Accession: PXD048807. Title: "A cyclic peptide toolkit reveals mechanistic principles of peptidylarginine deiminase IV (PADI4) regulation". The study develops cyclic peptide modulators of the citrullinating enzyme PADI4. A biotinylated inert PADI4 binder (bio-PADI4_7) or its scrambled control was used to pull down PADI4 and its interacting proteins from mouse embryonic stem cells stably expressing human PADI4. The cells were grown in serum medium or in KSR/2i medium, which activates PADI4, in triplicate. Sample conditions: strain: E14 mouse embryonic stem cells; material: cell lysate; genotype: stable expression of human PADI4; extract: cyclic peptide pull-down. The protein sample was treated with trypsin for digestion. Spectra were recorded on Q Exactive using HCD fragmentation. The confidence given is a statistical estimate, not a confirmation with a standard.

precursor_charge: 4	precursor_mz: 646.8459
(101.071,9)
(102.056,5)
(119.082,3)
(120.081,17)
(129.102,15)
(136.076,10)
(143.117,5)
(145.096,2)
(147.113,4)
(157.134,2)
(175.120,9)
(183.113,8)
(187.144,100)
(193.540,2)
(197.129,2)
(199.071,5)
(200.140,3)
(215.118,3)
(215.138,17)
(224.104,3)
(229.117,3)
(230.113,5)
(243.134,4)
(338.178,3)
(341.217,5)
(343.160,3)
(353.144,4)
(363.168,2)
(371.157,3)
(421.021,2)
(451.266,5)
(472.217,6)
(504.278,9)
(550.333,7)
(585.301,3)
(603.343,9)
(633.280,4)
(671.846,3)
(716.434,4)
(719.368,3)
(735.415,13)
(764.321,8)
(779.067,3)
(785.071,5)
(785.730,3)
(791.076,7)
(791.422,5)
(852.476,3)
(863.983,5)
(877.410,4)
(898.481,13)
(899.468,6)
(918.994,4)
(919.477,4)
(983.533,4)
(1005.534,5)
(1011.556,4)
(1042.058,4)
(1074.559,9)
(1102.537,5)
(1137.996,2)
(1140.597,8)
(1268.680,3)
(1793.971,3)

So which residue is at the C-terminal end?
Arginine, i.e. R.

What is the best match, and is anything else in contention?
TIESATQQTDKLKELYGQVLYR [firm, 99%]

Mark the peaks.
175.12 (y1); 338.18 (y2); 451.27 (y3); 550.33 (y4); 735.42 (y6); 898.48 (y7); 1011.56 (y8); 1140.60 (y9); 1268.68 (y10); 1042.06 (y17++); 215.14 (b2); 918.99 (y15-NH3++); 197.13 (b2-H2O); 187.14 (a2); 230.11 (internal TQ); 243.13 (internal IE); 341.22 (internal QVL); 504.28 (internal QVLY); 101.07 (imm(Q)); 102.06 (imm(E)); 136.08 (imm(Y))

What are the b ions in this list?
b2.

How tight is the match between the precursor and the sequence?
Error in ppm: 0.0 (calculated m/z 646.8459).